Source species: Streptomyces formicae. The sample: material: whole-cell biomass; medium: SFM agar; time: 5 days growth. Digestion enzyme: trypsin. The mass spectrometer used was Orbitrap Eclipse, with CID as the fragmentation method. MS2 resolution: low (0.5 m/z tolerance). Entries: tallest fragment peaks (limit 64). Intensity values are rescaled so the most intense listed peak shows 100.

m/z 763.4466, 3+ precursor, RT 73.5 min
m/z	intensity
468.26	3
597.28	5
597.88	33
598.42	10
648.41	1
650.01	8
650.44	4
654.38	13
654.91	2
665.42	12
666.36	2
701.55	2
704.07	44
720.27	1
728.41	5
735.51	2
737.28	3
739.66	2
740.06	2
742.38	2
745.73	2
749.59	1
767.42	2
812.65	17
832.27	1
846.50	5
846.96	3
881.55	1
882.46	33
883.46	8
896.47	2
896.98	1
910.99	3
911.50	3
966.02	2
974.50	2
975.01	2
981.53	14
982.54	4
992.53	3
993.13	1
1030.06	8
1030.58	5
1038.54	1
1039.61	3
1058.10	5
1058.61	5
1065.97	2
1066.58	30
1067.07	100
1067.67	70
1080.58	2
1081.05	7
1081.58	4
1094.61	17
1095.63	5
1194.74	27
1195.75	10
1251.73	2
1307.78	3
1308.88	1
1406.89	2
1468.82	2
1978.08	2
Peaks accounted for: 665.42 is y7; 1194.74 is y9; 597.88 is y9^2; 1307.78 is y10; 654.91 is y10^2; 1406.89 is y11; 704.07 is y11^2; 846.50 is y14^2; 911.50 is y15^2; 468.26 is b1; 597.28 is b2; 654.38 is b3; 767.42 is b4; 882.46 is b5; 981.53 is b6; 1094.61 is b7; 812.65 is b9^2; 974.50 is b12^2; 1066.58 is a7; 666.36 is y7 M+1; 883.46 is b5 M+1; 982.54 is b6 M+1; 1095.63 is b7 M+1; 1195.75 is y9 M+1; 1308.88 is y10 M+1
Match: (tmtpro)-YEGLDVLPK(tmtpro)PARPGPA, 0.99
Mods: a TMTpro tag on the N-terminus and a TMTpro tag on K9
Formula: C93[13C]14H172N22[15N]4O28
Intensity explained: 51%
Cleavages seen: 9 of 15
Protein match: Oxidoreductase (KY5_6677, A0A291QJS7)
Residues: 151-166
Protein's organism: Streptomyces formicae
Neutral mass: 2287.318 Da
Order taken from the database: P8-K9, P10-R12, P13-A16